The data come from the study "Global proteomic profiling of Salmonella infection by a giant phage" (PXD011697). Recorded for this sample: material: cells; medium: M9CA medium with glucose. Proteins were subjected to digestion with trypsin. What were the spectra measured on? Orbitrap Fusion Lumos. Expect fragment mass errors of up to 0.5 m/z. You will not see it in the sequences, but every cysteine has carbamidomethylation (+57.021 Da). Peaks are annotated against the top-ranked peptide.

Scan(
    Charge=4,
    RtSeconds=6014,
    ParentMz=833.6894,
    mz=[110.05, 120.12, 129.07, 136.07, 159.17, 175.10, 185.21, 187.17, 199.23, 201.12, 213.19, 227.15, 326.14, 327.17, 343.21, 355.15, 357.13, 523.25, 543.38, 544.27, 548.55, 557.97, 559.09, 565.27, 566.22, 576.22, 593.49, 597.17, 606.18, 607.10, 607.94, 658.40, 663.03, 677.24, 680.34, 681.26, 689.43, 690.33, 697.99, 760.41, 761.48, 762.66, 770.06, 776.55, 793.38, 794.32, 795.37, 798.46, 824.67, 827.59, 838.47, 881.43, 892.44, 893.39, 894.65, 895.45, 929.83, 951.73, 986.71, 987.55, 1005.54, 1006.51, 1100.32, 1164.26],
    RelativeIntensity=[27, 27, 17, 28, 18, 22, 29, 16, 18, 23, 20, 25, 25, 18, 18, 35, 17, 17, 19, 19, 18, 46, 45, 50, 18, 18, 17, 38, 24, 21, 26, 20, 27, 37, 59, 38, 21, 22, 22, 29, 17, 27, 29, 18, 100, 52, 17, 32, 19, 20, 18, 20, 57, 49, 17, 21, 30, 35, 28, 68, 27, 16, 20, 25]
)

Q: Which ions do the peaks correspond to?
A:
175.10  y1
565.27  y4
680.34  y5
793.38  y6
892.44  y7
1005.54  y8
187.17  b2
543.38  b5
690.33  b6
557.97  b10 2+
770.06  b14 2+
838.47  b15 2+
895.45  b16 2+
597.17  b16 3+
951.73  b17 2+
1100.32  b20 2+
1164.26  b21 2+
159.17  a2
776.55  b21 3+ or y6-NH3
110.05  imm. H
120.12  imm. F
136.07  imm. Y
566.22  y4 M+1
794.32  y6 M+1
1006.51  y8 M+1

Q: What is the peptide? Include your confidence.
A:
1) DADKLFHSEAVPIDHLIAPEQLVIDNIYR, probability 99%

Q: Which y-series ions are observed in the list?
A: y1, y4, y5, y6, y7 and y8.